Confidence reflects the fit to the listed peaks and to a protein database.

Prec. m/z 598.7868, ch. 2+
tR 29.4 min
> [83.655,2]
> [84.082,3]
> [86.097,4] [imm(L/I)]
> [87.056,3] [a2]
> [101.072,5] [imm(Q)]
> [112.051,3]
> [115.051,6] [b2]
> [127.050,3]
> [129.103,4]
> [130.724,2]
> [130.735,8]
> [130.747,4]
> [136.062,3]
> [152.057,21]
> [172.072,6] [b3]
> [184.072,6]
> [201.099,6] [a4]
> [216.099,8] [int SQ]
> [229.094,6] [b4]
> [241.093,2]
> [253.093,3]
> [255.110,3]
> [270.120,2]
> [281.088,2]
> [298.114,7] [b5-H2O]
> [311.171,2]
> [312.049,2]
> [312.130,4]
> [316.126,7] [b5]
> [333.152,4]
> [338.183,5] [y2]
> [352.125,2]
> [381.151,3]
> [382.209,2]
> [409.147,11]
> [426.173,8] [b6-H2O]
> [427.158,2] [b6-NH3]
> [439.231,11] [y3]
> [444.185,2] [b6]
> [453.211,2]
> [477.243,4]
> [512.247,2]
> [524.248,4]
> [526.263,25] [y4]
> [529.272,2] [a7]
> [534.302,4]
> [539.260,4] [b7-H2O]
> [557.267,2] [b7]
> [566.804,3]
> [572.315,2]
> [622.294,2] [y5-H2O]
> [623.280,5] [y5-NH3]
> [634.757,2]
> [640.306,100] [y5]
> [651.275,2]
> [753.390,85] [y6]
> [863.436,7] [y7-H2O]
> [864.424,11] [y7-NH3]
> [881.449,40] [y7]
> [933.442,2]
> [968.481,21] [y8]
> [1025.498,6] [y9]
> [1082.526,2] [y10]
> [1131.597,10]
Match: GGGGSQINSTRY - 0.99
Mods: none
Elemental formula: C48H77N17O19
Bond coverage: 9 of 11
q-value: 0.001
Measured neutral mass: 1195.559 Da

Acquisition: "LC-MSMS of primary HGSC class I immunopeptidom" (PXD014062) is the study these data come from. Derived from Homo sapiens. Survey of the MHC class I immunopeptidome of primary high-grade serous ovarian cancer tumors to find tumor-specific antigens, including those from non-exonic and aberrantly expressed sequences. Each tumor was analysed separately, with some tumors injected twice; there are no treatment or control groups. Experimental condition: material: ovarian tumor tissue; clinical group: high-grade serous ovarian carcinoma; extract: MHC class I immunoprecipitated peptides (W6/32). No enzymatic digestion preceded the measurement of these peptides. Instrument = Q Exactive HF.